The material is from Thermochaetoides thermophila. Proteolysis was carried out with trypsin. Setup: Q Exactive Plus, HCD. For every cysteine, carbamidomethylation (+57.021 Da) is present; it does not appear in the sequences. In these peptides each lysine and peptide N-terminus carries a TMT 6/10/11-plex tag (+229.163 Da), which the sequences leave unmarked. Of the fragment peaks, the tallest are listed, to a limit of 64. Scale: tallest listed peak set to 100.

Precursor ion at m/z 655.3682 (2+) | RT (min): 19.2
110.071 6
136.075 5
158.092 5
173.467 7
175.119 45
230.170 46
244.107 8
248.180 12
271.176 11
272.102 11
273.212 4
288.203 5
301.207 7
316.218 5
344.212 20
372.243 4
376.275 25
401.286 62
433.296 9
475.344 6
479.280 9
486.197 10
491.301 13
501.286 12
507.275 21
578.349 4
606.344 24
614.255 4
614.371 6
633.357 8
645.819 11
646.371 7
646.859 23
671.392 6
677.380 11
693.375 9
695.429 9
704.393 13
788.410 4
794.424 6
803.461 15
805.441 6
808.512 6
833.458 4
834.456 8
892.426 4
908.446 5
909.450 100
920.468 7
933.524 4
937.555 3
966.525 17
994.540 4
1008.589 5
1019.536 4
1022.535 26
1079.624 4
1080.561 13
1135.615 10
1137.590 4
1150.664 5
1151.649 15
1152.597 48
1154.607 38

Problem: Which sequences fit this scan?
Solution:
* NYVSTDIIR - 0.99

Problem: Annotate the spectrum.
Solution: y(1) (175.119), y(2) (288.203), y(3) (401.286), y(6) (704.393), y(7) (803.461), y(8) (966.525), b(1) (344.212), b(2) (507.275), b(3) (606.344), b(4) (693.375), b(5) (794.424), b(6) (909.450), b(7) (1022.535), b(8) (1135.615), y(1)-NH3 (158.092), y(2)-NH3 (271.176), b(6)-NH3 (892.426), a(1) (316.218), a(2) (479.280), a(3) (578.349), a(7) (994.540), precursor-NH3 2+ (646.859), immonium Y (136.075), cleaved tag (230.170)

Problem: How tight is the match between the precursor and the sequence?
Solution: Compared with the calculated m/z (655.3693), the error amounts to -1.7 ppm.

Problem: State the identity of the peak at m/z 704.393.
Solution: The ion y(6) accounts for m/z 704.393: the last 6 residues (STDIIR), charge 1+.